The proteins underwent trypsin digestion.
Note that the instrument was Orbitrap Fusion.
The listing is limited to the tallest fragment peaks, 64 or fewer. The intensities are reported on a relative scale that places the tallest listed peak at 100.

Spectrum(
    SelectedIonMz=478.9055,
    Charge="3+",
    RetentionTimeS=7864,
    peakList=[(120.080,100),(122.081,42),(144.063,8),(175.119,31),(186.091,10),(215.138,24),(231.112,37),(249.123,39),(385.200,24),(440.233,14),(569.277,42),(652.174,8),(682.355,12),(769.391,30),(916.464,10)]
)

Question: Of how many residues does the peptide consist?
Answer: 11 residues in total.

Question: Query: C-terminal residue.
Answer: The residue is arginine (R).

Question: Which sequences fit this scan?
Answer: EFLEFSLEQHR (prob. 99%)

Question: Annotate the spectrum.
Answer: 120.08 immonium F | 569.28 y4 | 249.12 a2 | 175.12 y1 | 769.39 y6 | 385.20 y6^2 | 440.23 y3 | 682.36 y5 | 916.46 y7

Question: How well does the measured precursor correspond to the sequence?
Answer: Calculated m/z: 478.9053; error: +0.5 ppm.